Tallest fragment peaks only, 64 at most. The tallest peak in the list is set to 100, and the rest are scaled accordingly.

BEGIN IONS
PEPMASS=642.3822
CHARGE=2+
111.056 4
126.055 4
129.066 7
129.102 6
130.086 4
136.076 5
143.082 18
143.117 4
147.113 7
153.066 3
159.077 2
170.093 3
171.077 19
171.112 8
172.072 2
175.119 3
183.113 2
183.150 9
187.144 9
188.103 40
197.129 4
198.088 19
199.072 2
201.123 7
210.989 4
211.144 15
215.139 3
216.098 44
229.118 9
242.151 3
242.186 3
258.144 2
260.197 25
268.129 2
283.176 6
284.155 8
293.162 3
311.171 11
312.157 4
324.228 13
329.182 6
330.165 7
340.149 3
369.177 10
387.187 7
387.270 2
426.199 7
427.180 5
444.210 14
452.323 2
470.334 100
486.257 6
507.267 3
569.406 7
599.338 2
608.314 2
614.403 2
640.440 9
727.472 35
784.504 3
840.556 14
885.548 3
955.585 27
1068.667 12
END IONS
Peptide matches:
* NTLDISAVPILK - 0.99
Mods: none; Chemical formula: C58H102N14O18; Theoretical neutral mass: 1282.7497 Da; Bond coverage: 9 of 11; Protein: Protein AroA(G) (aroA, P39912); Protein's organism: Bacillus subtilis; Precursor neutral mass: 1282.750 Da; Residues whose order the peaks leave open: N1-T2, P9-I10
Ions assigned: y1 = 147.113, y2 = 260.197, y4 = 470.334, y5 = 569.406, y6 = 640.440, y7 = 727.472, y8 = 840.556, y9 = 955.585, y10 = 1068.667, b2 = 216.098, b3 = 329.182, b4 = 444.210, y1-H2O = 129.102, y1-NH3 = 130.086, y2-H2O = 242.186, y4-H2O = 452.323, b2-H2O = 198.088, b2-NH3 = 199.072, b3-H2O = 311.171, b3-NH3 = 312.157, b4-H2O = 426.199, b4-NH3 = 427.180, a2 = 188.103, int. AV-CO = 143.117, int. SA = 159.077, int. AV = 171.112, int. IS-H2O = 183.113, int. PI-CO = 183.150, int. TL-CO = 187.144, int. VP = 197.129, int. IS = 201.123, int. PI = 211.144, int. TL = 215.139, int. LD = 229.118, int. SAV = 258.144, int. PIL = 324.228, int. TLD = 330.165, int. DISA = 387.187

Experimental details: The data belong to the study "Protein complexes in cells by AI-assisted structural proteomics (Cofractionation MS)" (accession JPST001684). In terms of species, the sample is from Bacillus subtilis subsp. subtilis str. 168. Enzymatic digestion was performed using trypsin. Note that the instrument was Q Exactive.